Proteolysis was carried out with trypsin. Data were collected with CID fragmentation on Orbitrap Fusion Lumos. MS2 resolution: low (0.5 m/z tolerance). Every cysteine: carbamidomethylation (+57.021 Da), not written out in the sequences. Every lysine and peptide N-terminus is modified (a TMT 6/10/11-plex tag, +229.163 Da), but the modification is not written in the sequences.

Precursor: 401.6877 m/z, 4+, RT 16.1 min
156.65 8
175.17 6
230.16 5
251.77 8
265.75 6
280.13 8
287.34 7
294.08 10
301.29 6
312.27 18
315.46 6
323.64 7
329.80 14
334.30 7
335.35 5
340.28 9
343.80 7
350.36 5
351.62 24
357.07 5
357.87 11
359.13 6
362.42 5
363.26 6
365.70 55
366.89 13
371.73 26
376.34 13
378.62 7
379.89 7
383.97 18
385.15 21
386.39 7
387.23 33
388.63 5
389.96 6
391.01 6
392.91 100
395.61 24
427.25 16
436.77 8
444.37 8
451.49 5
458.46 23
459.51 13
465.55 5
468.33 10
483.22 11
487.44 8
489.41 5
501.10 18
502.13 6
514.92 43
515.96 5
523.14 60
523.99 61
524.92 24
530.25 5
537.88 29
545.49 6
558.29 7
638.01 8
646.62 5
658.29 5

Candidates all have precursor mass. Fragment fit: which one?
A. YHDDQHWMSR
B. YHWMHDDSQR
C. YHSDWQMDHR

It is C, YHSDWQMDHR. Matched b and y ions: 8 for A, 9 for B and 18 for C.

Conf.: 0.99
Fragment annotation: 523.99 = b6++, 514.92 = b6-H2O++, 537.88 = y8++, 312.27 = y2, 427.25 = y3, 638.01 = b8-H2O++, 436.77 = y6++, 558.29 = y4, 343.80 = y5++, 175.17 = y1, 530.25 = b2